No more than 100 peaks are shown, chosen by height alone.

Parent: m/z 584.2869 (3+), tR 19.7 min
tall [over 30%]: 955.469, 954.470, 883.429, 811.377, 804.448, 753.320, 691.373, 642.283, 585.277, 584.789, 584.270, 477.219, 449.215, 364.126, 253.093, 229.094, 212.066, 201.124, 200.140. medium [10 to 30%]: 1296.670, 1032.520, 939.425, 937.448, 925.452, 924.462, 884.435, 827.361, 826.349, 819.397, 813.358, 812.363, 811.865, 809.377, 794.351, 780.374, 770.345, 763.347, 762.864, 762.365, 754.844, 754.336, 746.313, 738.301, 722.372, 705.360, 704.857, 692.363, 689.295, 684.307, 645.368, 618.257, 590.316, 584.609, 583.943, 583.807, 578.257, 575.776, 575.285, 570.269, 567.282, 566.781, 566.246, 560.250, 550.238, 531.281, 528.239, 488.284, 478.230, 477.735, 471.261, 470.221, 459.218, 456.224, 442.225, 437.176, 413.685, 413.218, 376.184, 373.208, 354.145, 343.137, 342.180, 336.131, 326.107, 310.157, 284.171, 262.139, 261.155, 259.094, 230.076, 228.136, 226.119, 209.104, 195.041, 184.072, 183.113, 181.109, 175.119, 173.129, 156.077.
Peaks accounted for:
ion	m/z
y2 +HK	284.171
y3 +E	413.218
y4 +D	528.239
y5 +N	642.283
y6 +Q	770.345
y7 +L	883.429
y7(2+)	442.225
y8 +A	954.470
y8(2+)	477.735
y12(2+)	704.857
b2 +NN	229.094
b3 +N	343.137
b4 +I	456.224
b5 +N	570.269
b6 +N	684.307
y6-17	753.320
y8-17	937.448
b2-17	212.066
b3-17	326.107
b7-17	780.374
b14-17(2+)	794.351
int(NNI)	342.180
y12(2+) M+1	705.360
y7 M+1	884.435
y8 M+1	955.469
Proposed sequence: NNNINNIALQNDEHK - 99%
Mods: none
Calculated mass: 1749.8394 Da
Precursor error: -0.3 ppm
Matched intensity: 27%
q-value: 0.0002
Measured neutral mass: 1749.839 Da
Order taken from the database: H14-K15
Likely interfering peptide: KNMEDAHIC[Carbamidomethyl]YNNLK/3 at m/z 583.94, with y4 488.284, b5 618.257, b6 689.295, y6 811.377, b7 826.349, y7 924.462

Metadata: The study characterises S-adenosylmethionine synthetase (PfSAMS) of Plasmodium falciparum with a conditional knockdown and proximity-dependent biotin identification (BioID). Parasite lines expressing PfSAMS fused to GFP-BirA were biotin-labelled, and biotinylated proteins from schizonts or gametocytes were enriched on streptavidin and compared with controls to define the PfSAMS interaction network. Sample conditions: organism: Plasmodium falciparum; strain: NF54; extract: streptavidin pull-down of biotinylated proteins; method: nanoLC-MS/MS Orbitrap Exploris 480 DDA positive mode. The enzyme used for digestion was trypsin. Precursor fragmentation: HCD.